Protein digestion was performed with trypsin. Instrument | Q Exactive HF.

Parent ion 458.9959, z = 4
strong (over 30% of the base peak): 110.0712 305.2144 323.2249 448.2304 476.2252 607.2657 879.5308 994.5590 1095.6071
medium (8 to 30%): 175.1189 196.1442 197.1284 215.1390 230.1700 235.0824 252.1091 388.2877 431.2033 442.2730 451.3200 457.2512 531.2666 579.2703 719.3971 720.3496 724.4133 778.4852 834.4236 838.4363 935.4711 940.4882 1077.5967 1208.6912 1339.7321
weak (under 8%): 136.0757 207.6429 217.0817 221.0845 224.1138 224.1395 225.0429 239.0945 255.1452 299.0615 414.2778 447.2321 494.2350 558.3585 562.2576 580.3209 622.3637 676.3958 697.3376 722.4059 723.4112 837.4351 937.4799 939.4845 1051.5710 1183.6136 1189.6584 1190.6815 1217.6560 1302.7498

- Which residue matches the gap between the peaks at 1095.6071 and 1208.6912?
  Spacing 113.0841 -> leucine or isoleucine (L/I), residue mass 113.0841.

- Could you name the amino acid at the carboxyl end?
  Lysine [K].

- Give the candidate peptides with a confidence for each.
  ELNHMLTDTGNRK(+304.21)
Assignment confidence: 0.99

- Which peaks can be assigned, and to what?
  451.32: y1+
778.49: y4+
879.53: y5+
994.56: y6+
1095.61: y7+
1208.69: y8+
1339.73: y9+
494.24: b4+
1077.60: y7-H2O+
1190.68: y8-H2O+
476.23: b4-H2O+
607.27: b5-H2O+
720.35: b6-H2O+
215.14: a2+
217.08: int. TD
224.11: int. NH-CO
252.11: int. NH
110.07: immonium H
305.21: whole tag

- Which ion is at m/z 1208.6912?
  The peak at m/z 1208.6912 belongs to y8+, i.e. the last 8 residues (LTDTGNRK), charge 1+.

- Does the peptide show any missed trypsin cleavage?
  It contains 1, located after R12.

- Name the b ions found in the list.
  b4.